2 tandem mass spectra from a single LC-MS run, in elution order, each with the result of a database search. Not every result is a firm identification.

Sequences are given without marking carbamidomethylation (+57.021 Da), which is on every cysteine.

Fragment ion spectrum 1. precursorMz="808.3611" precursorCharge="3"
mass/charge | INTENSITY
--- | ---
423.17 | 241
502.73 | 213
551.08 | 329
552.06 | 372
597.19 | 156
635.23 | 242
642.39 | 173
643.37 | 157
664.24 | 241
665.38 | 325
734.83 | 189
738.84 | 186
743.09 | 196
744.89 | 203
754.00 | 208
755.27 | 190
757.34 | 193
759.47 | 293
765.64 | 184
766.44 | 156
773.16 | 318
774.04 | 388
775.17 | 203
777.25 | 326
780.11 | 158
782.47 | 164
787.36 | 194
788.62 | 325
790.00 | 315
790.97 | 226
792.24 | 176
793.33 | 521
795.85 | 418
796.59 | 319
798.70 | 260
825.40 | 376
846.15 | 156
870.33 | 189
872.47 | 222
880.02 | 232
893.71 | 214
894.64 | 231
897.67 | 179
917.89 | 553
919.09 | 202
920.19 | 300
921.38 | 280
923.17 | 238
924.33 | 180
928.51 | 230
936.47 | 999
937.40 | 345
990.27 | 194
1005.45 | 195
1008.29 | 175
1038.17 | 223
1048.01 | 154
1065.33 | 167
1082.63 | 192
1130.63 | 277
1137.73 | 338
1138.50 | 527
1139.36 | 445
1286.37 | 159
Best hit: AGAEGSSN[Deamidated]VFSMFDQTQIQ[Deamidated]EFK
Estimated confidence: medium, 70%
Lower-ranked matches: AGAEGSSN[Deamidated]VFSMFDQTQ[Deamidated]IQEFK - very low, 5%
Localization is not certain.
Assigned peaks (top candidate): y3 423.17, y4 552.06, y5 665.38, b15++ 765.64, b9 774.04, b9 isotope 775.17, y6 793.33, y13++ 825.40, b17++ 880.02, b18++ 936.47, y8-NH3 1005.45, b11 1008.29, y18++ 1048.01, b20++ 1065.33, y9 1137.73, b13 1286.37

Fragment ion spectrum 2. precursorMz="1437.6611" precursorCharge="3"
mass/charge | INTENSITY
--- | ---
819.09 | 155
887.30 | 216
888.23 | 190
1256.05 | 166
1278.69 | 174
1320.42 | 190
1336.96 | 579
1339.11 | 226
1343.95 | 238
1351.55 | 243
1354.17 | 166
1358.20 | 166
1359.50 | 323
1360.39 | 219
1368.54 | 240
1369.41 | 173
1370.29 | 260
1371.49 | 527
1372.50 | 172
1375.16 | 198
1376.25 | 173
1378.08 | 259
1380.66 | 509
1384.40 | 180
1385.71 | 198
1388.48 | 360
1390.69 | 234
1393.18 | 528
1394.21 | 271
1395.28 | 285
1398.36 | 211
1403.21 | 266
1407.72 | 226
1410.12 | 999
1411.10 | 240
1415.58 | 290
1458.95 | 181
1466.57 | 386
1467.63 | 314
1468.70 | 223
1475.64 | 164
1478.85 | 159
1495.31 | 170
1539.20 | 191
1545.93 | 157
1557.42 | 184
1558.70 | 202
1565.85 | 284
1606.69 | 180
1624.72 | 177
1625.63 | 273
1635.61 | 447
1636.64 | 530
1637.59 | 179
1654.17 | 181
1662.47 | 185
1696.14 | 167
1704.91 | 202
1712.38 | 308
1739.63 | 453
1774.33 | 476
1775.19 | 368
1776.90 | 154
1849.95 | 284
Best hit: EM[Oxidation]QENDASMQNVVFDYLHATAFQGTPLAQAVEGPSENVR isolated at M+1
Estimated confidence: low, 55%
Assigned peaks: y8 887.30, y24++ 1278.69, b23++ 1343.95, y26++ 1410.12, y14 1466.57, y14 isotope 1467.63, b13-NH3 1475.64, y29++ 1565.85, y16 1624.72, b31++ 1712.38, y33++ 1774.33, b32++ 1776.90

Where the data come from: Enzyme used for proteolysis: trypsin. Tandem mass spectra were obtained by CID. Fragment tolerance: 0.5 m/z.